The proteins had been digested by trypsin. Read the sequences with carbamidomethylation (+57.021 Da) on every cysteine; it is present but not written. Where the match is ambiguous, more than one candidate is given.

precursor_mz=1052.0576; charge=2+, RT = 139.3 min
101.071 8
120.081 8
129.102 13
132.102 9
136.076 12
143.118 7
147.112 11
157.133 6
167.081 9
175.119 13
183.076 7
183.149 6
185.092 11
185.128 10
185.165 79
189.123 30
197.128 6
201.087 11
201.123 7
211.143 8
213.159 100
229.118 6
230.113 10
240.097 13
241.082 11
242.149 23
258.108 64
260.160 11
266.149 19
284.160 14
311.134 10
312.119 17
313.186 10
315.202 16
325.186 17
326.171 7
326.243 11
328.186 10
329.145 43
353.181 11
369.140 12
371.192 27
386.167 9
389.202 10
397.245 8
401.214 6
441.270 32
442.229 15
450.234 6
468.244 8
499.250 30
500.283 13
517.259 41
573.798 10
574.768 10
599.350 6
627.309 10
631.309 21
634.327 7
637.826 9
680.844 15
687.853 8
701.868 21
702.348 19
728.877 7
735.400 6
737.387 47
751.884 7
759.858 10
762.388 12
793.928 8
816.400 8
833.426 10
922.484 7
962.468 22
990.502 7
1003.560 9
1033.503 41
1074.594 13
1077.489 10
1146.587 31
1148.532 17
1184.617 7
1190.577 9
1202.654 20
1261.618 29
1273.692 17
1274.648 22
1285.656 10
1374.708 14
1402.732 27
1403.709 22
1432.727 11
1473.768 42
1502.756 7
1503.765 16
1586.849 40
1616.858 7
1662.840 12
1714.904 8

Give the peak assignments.
  101.07 immonium Q
  132.10 y1
  185.17 a2
  189.12 y2
  213.16 b2
  240.10 EAG-H2O internal
  242.15 y3-H2O
  258.11 EAG internal
  260.16 y3
  311.13 QAE-H2O internal
  313.19 AIQ internal
  325.19 PLN internal
  326.17 LDP internal
  326.24 b3
  328.19 VLD internal
  329.15 QAE internal
  371.19 y4-H2O
  386.17 QEAG internal
  389.20 y4
  441.27 b4
  442.23 EAIQ internal
  499.25 y5-H2O
  517.26 y5
  634.33 PLNTHA internal
  701.87 b13^2
  728.88 b14-NH3^2
  737.39 b14^2
  793.93 b15^2
  922.48 b17^2
  1003.56 b9
  1074.59 b10
  1202.65 b11
  1273.69 b12
  1402.73 b13
  1473.77 b14
  1586.85 b15
  1662.84 y16
  1714.90 b16

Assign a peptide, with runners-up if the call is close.
LVLDPLNTHAQAEAIQEAGL
Reliability: very high

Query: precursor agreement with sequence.
Compared with the calculated m/z (1052.0577), the error amounts to -0.1 ppm.

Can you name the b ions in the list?
b2, b3, b4, b9, b10, b11, b12, b13, b14, b15, b16 and b17.

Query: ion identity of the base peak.
The signal at m/z 213.159 is annotated b2: the first 2 residues (LV), charge 1+.